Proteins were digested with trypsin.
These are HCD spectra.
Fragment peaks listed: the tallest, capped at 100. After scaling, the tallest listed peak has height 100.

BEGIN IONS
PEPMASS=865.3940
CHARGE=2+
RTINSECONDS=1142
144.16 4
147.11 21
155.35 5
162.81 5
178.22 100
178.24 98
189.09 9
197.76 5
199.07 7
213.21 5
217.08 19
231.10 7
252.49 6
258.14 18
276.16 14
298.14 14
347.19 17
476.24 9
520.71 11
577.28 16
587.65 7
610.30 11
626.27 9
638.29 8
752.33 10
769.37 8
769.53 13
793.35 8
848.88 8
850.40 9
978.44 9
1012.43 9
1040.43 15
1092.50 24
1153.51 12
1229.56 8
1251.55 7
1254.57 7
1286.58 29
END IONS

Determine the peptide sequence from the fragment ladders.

At charge 2+, a precursor m/z of 865.3940 gives a neutral mass of 1728.773 Da.

From the C-terminus, the y series, with water plus one proton (19.018) as its origin:
y1 147.11: +128.09 = K
y2 276.16: +129.05 = E
y3 347.19: +71.03 = A
y4 476.24: +129.05 = E
y5 577.28: +101.04 = T
y7 850.40: +273.12 = tentatively C(+57.02) + L/I, or S + W, order unknown
y8 978.44: +128.04 = Q
y(n) 1286.58: +308.14 = a gap that this step does not resolve
Delta (MH+ - last y): 443.20 = a gap that this step does not resolve

The b series goes from the N-terminus, and its starting value is a proton (1.007):
b2 217.08: +216.07 = tentatively D + T, or E + S, order unknown
b(n) 638.29: +421.21 = a gap that this step does not resolve
b(n) 752.33: +114.04 = N
b(n) 1040.43: +288.10 = tentatively C(+57.02) + Q, order unknown
b(n) 1153.51: +113.08 = L/I
b(n) 1254.57: +101.06 = T

Between the cleavages of b 217.08 and y 1286.58, by the precursor mass: 227.13 = tentatively A + R, or L/I + N, or Q + V, order unknown
Between the cleavages of b 638.29 and y 1286.58, by the precursor mass: 194.08 = tentatively G + H, order unknown
Between the cleavages of b 1040.43 and y 850.40, by the precursor mass: 160.04 = C(+57.02)

The steps fix [216.07][227.13][194.08]NQC[+57.0215]LTEAEK, where a mass stands for residues that they leave open. Mass does not tell L from I, so L stands for either.

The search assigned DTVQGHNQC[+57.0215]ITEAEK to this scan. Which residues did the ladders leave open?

DT accounts for the 216.07 gap (calc. 216.075).
VQ accounts for the 227.13 gap (calc. 227.127).
GH accounts for the 194.08 gap (calc. 194.080).
Calculated mass 1728.774 Da; observed 1728.773 Da.

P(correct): 0.99
Peak assignments: y11 1286.58; y9 1092.50; y1 147.11; b2 217.08; y2-H2O 258.14; y3 347.19; y5 577.28; b9 1040.43; b3-H2O 298.14; y2 276.16; b10 1153.51; b9 2+ 520.71; a6 610.30; b7 752.33; a2 189.09; y4 476.24; y7 850.40; y8 978.44; b6 638.29; y10 1229.56; b2-H2O 199.07; b11 1254.57; int(TE) 231.10